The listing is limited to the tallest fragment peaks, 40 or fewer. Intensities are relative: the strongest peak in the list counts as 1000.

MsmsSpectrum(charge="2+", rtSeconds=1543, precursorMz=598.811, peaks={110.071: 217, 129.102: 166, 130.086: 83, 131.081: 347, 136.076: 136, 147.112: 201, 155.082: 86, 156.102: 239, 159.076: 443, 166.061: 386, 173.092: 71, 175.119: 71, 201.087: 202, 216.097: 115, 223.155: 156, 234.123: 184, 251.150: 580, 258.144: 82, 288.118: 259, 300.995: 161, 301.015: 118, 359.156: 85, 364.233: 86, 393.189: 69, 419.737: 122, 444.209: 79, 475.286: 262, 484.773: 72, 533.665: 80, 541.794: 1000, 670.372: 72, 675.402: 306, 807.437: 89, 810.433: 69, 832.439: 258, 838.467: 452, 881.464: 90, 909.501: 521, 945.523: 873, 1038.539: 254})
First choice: SAEAYK[+72.0211]SGAIK
Assignment confidence: probable
Mods: lactylation on K6; Calculated monoisotopic mass: 1195.6085 Da; Share of listed intensity explained: 41%; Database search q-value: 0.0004; Order not fixed by the main ion series: S1-A2, S7-I10
Peaks accounted for:
ion	m/z
y1-H2O+	129.102
y1-NH3+	130.086
a2+	131.081
Imm-Y	136.076
y1+	147.112
b2+	159.076
int SGA	216.097
b3+	288.118
b4+	359.156
y7++	419.737
y5+	475.286
y6+	675.402
y7+	838.467
y8+	909.501
y9+	1038.539

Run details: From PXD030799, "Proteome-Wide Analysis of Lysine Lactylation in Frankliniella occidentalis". This one is from Frankliniella sp. BIOUG14947-G11. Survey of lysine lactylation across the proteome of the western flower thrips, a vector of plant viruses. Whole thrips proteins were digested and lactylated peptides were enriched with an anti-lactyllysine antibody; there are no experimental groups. Experimental condition: material: whole insect; extract: anti-lactyllysine immunoaffinity enrichment. Peptides were produced with trypsin as the protease. Which instrument and fragmentation? Q Exactive HF and HCD.